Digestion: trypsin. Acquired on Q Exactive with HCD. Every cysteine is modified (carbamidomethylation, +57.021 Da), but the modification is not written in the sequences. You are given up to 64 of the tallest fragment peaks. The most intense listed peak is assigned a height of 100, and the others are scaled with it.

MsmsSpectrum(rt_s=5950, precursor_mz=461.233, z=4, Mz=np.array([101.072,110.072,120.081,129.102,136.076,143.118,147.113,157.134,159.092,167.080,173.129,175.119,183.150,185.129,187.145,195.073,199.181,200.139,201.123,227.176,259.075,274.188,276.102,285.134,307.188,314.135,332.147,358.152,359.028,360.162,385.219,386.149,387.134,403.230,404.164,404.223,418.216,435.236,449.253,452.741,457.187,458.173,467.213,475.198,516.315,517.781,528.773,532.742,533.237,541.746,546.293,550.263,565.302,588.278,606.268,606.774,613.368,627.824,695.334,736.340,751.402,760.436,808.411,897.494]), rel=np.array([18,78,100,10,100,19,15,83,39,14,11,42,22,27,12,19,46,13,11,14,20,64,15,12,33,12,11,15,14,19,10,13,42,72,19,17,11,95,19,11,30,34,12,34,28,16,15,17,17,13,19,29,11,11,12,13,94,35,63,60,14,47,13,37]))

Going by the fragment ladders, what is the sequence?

Precursor m/z 461.233 at 4+ works out to 1840.903 Da neutral mass.

Beginning at water plus a proton (19.018), read the y ions from the C-terminus:
y1 175.119: +156.101 = R
y2 274.188: +99.069 = V
y3 403.230: +129.042 = E
y4 516.315: +113.085 = L/I
y5 613.368: +97.053 = P
y6 760.436: +147.068 = F
y7 897.494: +137.058 = H
The last y ion falls 944.42 short of MH+, which corresponds to an unread stretch

The b ions, taken from the N-terminus, build up from a proton (1.007):
b2 276.102: +275.095 = maybe M(+15.99) + Q; order not shown
b3 404.164: +128.062 = Q
b4 475.198: +71.034 = A
b5 588.278: +113.080 = L/I

From b 588.278, y 897.494 and the neutral mass: 357.15 = an unread stretch

That gives [275.095 Da]QAL[357.15 Da]HFPLEVR; these steps do not settle the rest. Read L as L or I.

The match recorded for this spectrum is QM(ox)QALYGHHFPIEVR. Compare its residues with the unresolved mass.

The gap of 275.095 is QM(ox), calculated 275.094.
The gap of 357.15 is YGH, calculated 357.144.
Total: 1840.904 Da calculated, 1840.903 Da from the precursor.

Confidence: very strong
Marked peaks:
- 101.072: a(1)
- 110.072: H immonium
- 120.081: F immonium
- 136.076: Y immonium
- 157.134: internal-AL-CO
- 175.119: y(1)
- 185.129: internal-AL
- 259.075: b(2)-NH3
- 274.188: y(2)
- 276.102: b(2)
- 285.134: internal-HF
- 307.188: y(5)++
- 332.147: internal-GHH
- 358.152: internal-YGH
- 385.219: y(3)-H2O
- 386.149: b(3)-H2O
- 387.134: b(3)-NH3
- 403.230: y(3)
- 404.164: b(3)
- 449.253: y(7)++
- 457.187: b(4)-H2O
- 458.173: b(4)-NH3
- 475.198: b(4)
- 516.315: y(4)
- 517.781: y(8)++
- 532.742: b(9)-H2O++
- 533.237: b(9)-NH3++
- 541.746: b(9)++
- 546.293: y(9)++
- 588.278: b(5)
- 606.774: b(10)-NH3++
- 613.368: y(5)
- 627.824: y(10)++
- 760.436: y(6)
- 897.494: y(7)